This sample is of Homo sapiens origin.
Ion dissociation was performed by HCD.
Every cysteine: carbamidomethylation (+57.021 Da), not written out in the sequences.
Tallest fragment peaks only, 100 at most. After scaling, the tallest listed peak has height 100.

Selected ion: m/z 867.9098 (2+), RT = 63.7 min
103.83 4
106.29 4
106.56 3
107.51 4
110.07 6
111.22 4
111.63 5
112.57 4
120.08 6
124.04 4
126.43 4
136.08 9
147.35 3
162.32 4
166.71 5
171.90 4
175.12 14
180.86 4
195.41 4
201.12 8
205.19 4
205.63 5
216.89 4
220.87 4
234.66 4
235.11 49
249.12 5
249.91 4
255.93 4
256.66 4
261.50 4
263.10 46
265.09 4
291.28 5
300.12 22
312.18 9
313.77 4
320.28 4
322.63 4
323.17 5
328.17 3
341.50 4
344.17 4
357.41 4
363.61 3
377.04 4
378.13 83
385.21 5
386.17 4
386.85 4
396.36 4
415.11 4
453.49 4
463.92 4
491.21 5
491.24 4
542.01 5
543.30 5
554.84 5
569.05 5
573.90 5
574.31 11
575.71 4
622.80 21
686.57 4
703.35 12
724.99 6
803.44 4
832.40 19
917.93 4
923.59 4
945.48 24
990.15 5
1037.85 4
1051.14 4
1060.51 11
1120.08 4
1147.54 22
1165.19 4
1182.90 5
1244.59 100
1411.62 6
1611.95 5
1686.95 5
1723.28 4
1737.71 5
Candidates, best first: {"N[Deamidated]FDLPSDIEEYVHR": 0.99}
Formula: C77H111N19O27 | Matched intensity: 62% | Stretches of unproven order: N1-F2, Y11-V12
Peak labels:
110.07,H immonium
120.08,F immonium
136.08,Y immonium
175.12,y1
235.11,a2
263.10,b2
300.12,internal-PSD
312.18,y2
378.13,b3
491.21,b4
574.31,y4
622.80,y10²⁺
703.35,y5
832.40,y6
945.48,y7
1060.51,y8
1147.54,y9
1244.59,y10